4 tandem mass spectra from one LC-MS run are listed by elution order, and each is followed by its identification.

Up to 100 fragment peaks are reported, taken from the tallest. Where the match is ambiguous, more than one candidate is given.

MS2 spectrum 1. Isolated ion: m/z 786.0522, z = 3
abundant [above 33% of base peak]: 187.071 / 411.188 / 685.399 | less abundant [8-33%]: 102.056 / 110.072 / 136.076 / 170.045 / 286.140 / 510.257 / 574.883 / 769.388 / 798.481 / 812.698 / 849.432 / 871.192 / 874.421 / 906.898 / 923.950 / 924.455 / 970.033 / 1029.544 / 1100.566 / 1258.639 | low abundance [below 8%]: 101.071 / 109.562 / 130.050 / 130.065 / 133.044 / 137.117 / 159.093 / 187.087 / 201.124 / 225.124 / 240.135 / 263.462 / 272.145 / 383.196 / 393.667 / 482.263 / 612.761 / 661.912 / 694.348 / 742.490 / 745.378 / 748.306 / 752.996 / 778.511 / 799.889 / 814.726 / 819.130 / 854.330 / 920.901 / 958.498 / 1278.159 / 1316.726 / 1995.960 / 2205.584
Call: (pyro)-QLGEVTEQTEGTAAC(cam)IPQKAKN
How sure: 0.90
Elemental formula: C98H162N28O37S
Calculated monoisotopic mass: 2355.1376 Da
Precursor neutral mass: 2355.135 Da
Residues the ladder does not order: Q1-L2, G3-E4, T6-T9, G11-A13, P17-N22
Labelled peaks: 685.399 (y6+) | 411.188 (b4+) | 1029.544 (y9+) | 102.056 (immonium E) | 798.481 (y7+) | 286.140 (internal GEV) | 1258.639 (y12+) | 923.950 (y17++) | 510.257 (b5+) | 482.263 (a5+) | 225.124 (b2+) | 958.498 (y8+) | 799.889 (y15-H2O++) | 694.348 (y13++) | 101.071 (immonium Q) | 133.044 (immonium C(cam))

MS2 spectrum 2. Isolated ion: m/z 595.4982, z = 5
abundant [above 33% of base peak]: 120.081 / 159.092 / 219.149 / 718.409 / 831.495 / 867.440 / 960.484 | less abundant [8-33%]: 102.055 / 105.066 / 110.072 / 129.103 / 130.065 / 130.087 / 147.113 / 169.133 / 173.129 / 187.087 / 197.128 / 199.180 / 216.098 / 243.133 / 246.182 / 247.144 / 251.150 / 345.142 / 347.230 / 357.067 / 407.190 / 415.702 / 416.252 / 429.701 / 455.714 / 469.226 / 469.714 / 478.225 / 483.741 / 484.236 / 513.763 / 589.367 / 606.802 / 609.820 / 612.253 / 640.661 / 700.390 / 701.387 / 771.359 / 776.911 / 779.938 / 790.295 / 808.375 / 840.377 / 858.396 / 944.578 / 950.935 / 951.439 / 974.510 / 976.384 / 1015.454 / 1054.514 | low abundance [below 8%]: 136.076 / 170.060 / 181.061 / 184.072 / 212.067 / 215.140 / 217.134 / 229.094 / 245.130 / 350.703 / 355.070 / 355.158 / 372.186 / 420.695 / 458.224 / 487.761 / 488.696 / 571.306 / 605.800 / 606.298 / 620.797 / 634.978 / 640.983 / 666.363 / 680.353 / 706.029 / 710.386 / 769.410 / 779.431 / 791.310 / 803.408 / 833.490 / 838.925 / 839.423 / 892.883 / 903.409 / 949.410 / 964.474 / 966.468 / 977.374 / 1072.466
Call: FVIHC(cam)NSPVWGADKC(cam)EELLEKTVKN
How sure: 0.99
Elemental formula: C131H205N35O40S2
Calculated monoisotopic mass: 2972.4524 Da
Precursor neutral mass: 2972.455 Da
Residues the ladder does not order: F1-V2, I3-N6, D13-E16, K21-N25
Labelled peaks: 120.081 (immonium F) | 159.092 (immonium W) | 718.409 (y6+) | 219.149 (a2+) | 831.495 (y7+) | 867.440 (y15++) | 960.484 (y16++) | 589.367 (y5+) | 1054.514 (b9+) | 858.396 (b7+) | 247.144 (b2+) | 102.055 (immonium E) | 416.252 (y7++) | 1015.454 (b17++) | 429.701 (b7++) | 469.714 (b8-NH3++) | 944.578 (y8+) | 951.439 (b16++ M+1) | 243.133 (internal EL) | 478.225 (b8++) | 197.128 (y5+++) | 840.377 (b7-H2O+) | 469.226 (b8-H2O++) | 110.072 (immonium H) | 640.661 (y16+++) | 950.935 (b16++) | 701.387 (y6-NH3+) | 700.390 (y6-H2O+) | 251.150 (internal IH) | 771.359 (b6+) | 215.140 (internal EL-CO) | 839.423 (y14++ M+1) | 420.695 (b7-H2O++) | 706.029 (y18+++) | 803.408 (y13++) | 620.797 (b10++) | 350.703 (y6-H2O++) | 838.925 (y14++) | 372.186 (internal GADK)

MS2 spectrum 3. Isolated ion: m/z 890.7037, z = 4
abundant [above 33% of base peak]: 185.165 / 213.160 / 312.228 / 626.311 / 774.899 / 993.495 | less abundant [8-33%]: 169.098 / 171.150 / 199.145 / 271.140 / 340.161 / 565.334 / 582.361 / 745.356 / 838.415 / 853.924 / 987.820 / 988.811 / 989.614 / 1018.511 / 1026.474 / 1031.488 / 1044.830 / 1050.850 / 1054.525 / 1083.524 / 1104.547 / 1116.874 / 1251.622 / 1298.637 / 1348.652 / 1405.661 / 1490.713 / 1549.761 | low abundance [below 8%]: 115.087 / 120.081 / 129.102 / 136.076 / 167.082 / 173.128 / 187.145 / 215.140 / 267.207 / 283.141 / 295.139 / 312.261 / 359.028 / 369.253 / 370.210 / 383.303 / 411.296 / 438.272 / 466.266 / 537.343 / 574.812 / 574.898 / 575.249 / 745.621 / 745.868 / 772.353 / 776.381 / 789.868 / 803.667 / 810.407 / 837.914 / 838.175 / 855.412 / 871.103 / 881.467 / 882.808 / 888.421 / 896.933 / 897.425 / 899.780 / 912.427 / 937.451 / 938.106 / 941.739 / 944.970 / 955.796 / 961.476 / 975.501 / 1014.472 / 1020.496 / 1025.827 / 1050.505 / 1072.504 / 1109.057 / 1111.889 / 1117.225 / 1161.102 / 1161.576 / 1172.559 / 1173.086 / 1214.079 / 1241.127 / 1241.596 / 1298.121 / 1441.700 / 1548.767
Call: VIVVGNPANTNC(cam)LTASKSAPSIPKEN(deam)FSC(cam)LTRL
How sure: 0.90
Elemental formula: C153H255N43O50S2
Calculated monoisotopic mass: 3558.8174 Da
Precursor neutral mass: 3558.786 Da
Residues the ladder does not order: V1-I2, P7-A8, T14-A15, S16-L33
Labelled peaks: 213.160 (b2+) | 993.495 (y27+++) | 312.228 (b3+) | 185.165 (a2+) | 774.899 (y13-NH3++) | 626.311 (y10-NH3++) | 1251.622 (y10-NH3+) | 171.150 (internal VV-CO) | 1104.547 (y20++) | 1083.524 (y30+++) | 1018.511 (y18++) | 199.145 (internal VV) | 1348.652 (y24++) | 340.161 (internal GNPA) | 271.140 (internal VGN) | 565.334 (b6-NH3+) | 582.361 (b6+) | 1031.488 (y28+++) | 1405.661 (y25++) | 169.098 (internal PA) | 283.141 (internal NPA) | 1298.121 (y23++) | 1161.102 (y21++) | 411.296 (b4+) | 1050.505 (y29+++) | 1548.767 (y13-NH3+) | 187.145 (internal LT-CO) | 1241.127 (y22++) | 120.081 (immonium F) | 215.140 (internal LT) | 937.451 (y25+++)

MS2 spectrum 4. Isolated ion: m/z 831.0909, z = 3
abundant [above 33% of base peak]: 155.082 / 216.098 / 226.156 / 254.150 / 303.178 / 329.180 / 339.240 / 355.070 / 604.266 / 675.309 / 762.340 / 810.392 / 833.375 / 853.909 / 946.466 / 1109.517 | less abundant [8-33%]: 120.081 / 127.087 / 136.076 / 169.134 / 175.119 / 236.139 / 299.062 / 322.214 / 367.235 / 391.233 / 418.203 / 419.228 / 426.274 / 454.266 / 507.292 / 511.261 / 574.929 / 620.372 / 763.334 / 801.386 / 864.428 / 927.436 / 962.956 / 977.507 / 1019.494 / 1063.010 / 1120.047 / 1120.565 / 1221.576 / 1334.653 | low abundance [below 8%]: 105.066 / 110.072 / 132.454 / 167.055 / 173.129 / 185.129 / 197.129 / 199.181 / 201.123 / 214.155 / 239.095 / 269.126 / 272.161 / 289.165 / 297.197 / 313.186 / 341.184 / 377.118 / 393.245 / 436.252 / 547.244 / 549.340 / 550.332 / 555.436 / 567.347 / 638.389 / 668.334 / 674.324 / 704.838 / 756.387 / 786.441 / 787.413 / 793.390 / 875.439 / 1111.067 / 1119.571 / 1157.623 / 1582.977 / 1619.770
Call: GPVLSLAFSPN(deam)GKYLASAGEDQRL
How sure: 0.90
Elemental formula: C111H175N29O36
Calculated monoisotopic mass: 2490.2755 Da
Precursor neutral mass: 2490.251 Da
Residues the ladder does not order: G1-P2, P10-L15, S17-L24
Labelled peaks: 810.392 (y15++) | 254.150 (b3+) | 155.082 (b2+) | 946.466 (y9+) | 853.909 (y16++) | 216.098 (internal SAG) | 226.156 (a3+) | 339.240 (a4+) | 127.087 (a2+) | 419.228 (internal SLAF) | 962.956 (y18++) | 367.235 (b4+) | 620.372 (b7-H2O+) | 454.266 (b5+) | 801.386 (y15-H2O++) | 120.081 (immonium F) | 136.076 (immonium Y) | 236.139 (b3-H2O+) | 426.274 (a5+) | 549.340 (b6-H2O+) | 436.252 (b5-H2O+) | 567.347 (b6+) | 1111.067 (y21-NH3++) | 638.389 (b7+) | 1119.571 (y21++) | 272.161 (internal SLA) | 875.439 (y8+)

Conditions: This one is from Homo sapiens. Recorded for this sample: strain: Jurkat; extract: K-GG peptide immunoprecipitation; method: SILAC triple labelling (light/medium/heavy), basic reversed-phase fractionation; fraction: basic reversed-phase fraction 2. The method of fragmentation was HCD.